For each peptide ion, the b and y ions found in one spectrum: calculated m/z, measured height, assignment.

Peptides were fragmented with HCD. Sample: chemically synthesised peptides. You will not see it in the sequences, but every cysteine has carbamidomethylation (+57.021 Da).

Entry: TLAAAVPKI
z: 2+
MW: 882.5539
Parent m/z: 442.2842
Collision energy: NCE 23
669.429 / 100 [y(7)+]
215.139 / 50 [b(2)+]
357.250 / 33 [y(3)+]
598.392 / 21 [y(6)+]
286.176 / 14 [b(3)+]
527.355 / 14 [y(5)+]
456.318 / 6 [y(4)+]
335.218 / 3 [y(7)++]
357.213 / 3 [b(4)+]
391.760 / 3 [y(8)++]
428.250 / 3 [b(5)+]
782.513 / 2 [y(8)+]
260.197 / 1 [y(2)+]

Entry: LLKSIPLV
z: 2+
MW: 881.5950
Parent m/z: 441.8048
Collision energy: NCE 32
118.086 / 100 [y(1)+]
555.386 / 70 [b(5)+]
328.223 / 55 [y(3)+]
656.434 / 37 [y(6)+]
442.302 / 35 [b(4)+]
231.170 / 29 [y(2)+]
227.175 / 26 [b(2)+]
326.723 / 26 [b(6)++]
652.439 / 26 [b(6)+]
765.523 / 18 [b(7)+]
769.518 / 15 [y(7)+]
355.270 / 9 [b(3)+]
441.307 / 4 [y(4)+]

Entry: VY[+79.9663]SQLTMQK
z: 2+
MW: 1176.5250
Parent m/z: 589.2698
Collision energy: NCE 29
835.434 / 100 [y(7)+]
343.105 / 76 [b(2)+]
1078.464 / 53 [y(8)+]
507.260 / 39 [y(4)+]
620.344 / 23 [y(5)+]
406.212 / 21 [y(3)+]
147.113 / 20 [y(1)+]
275.171 / 15 [y(2)+]
558.196 / 15 [b(4)+]
430.137 / 13 [b(3)+]
748.402 / 11 [y(6)+]
671.280 / 9 [b(5)+]
772.328 / 6 [b(6)+]
1031.427 / 1 [b(8)+]

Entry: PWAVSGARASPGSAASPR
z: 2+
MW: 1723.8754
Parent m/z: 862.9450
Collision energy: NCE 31
355.176 / 100 [b(3)+]
284.139 / 74 [b(2)+]
742.384 / 52 [y(8)+]
900.453 / 52 [y(10)+]
272.172 / 39 [y(2)+]
454.245 / 39 [b(4)+]
1453.718 / 39 [b(16)+]
829.416 / 35 [y(9)+]
175.119 / 30 [y(1)+]
825.437 / 26 [b(8)+]
983.506 / 26 [b(10)+]
1366.686 / 26 [b(15)+]
683.847 / 22 [b(15)++]
359.204 / 17 [y(3)+]
592.810 / 17 [y(13)++]
721.379 / 17 [y(16)++]
727.363 / 17 [b(16)++]
814.419 / 17 [y(17)++]
501.278 / 13 [y(5)+]
541.277 / 13 [b(5)+]
648.328 / 13 [b(14)++]
1295.649 / 13 [b(14)+]
430.241 / 9 [y(4)+]
636.326 / 9 [y(14)++]
896.474 / 9 [b(9)+]
1224.612 / 9 [b(13)+]
564.299 / 4 [y(12)++]
598.298 / 4 [b(6)+]
612.810 / 4 [b(13)++]
669.336 / 4 [b(7)+]
685.860 / 4 [y(15)++]
1550.771 / 4 [b(17)+]